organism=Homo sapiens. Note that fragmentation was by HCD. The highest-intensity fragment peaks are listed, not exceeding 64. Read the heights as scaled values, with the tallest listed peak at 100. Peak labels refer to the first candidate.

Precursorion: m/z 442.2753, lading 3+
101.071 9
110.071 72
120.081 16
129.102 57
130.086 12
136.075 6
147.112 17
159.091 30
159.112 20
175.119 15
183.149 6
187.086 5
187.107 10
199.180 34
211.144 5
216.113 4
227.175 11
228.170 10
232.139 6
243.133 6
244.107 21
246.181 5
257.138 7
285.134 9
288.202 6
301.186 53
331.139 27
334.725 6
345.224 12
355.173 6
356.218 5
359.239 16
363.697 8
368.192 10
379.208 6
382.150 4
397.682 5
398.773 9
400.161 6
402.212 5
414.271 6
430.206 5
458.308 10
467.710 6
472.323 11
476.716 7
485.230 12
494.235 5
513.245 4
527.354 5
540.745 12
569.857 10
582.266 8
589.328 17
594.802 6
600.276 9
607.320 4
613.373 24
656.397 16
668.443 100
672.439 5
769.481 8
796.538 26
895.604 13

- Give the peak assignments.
  668.443: y6, 159.091: immonium W, 331.139: internal SGW, 796.538: y7, 613.373: y11^2, 159.112: a2, 175.119: y1, 895.604: y8, 345.224: y3, 187.107: b2, 458.308: y4, 569.857: y10^2, 398.773: y7^2, 232.139: y2, 334.725: y6^2, 430.206: b4, 402.212: a4

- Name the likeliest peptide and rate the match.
  VSGWVKPIIIGR [almost certain, 99%]

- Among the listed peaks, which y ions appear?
  y1, y2, y3, y4, y6, y7, y8, y10 and y11.

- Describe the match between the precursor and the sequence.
  Computed m/z 442.2748, giving +1.0 ppm error.

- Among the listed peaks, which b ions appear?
  b2 and b4.

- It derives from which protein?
  Isocitrate dehydrogenase [NADP] cytoplasmic (IDH1, O75874), residues 121 to 132.